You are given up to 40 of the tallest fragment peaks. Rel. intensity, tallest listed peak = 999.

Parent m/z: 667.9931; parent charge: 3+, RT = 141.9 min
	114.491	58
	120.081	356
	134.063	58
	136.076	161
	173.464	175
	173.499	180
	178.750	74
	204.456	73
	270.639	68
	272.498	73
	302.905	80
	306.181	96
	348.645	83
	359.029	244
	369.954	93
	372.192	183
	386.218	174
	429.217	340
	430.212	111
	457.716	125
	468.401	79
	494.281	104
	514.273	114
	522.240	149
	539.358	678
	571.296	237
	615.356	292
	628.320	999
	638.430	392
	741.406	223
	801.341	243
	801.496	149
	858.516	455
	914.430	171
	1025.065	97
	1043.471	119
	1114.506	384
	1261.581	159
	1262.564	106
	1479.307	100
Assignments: none
Proposed sequence: none found
Measured neutral mass: 2000.957 Da

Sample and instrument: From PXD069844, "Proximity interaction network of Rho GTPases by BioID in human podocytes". Taxonomy: Homo sapiens. The sample: material: immortalized podocytes, streptavidin pulldown; treatment: BioID bait Cdc42; genotype: wild type. Proteins were cut into peptides with trypsin. The measurements were made on Orbitrap Fusion.